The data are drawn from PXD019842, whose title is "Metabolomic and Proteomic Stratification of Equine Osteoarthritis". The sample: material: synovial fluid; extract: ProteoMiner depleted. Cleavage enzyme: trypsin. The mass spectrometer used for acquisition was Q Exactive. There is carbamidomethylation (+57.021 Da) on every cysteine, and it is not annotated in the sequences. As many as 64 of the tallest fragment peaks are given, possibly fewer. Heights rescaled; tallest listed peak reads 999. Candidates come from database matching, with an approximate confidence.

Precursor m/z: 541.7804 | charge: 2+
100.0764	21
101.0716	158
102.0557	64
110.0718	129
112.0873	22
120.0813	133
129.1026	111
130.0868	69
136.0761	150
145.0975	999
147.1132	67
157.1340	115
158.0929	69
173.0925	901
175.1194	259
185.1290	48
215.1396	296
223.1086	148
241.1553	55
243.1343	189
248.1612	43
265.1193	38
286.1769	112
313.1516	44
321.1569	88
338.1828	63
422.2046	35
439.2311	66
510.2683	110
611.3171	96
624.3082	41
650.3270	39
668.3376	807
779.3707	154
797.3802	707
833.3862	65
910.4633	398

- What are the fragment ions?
  - 175.1194: y1 +R
- 338.1828: y2 +Y
- 439.2311: y3 +T
- 510.2683: y4 +A
- 611.3171: y5 +T
- 668.3376: y6 +G
- 797.3802: y7 +E
- 910.4633: y8 +L
- 173.0925: b2 +TA
- 286.1769: b3 +L
- 158.0929: y1-NH3
- 321.1569: y2-NH3
- 422.2046: y3-NH3
- 650.3270: y6-H2O
- 779.3707: y7-H2O
- 145.0975: a2
- 157.1340: int(AL-CO)
- 185.1290: int(AL)
- 215.1396: int(LE-CO)
- 243.1343: int(LE)
- 265.1193: int(TY)
- 102.0557: immonium E
- 112.0873: immonium R-NH3
- 136.0761: immonium Y

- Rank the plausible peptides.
  TALEGTATYR
Confidence in the match: confident
Lower-ranked matches: none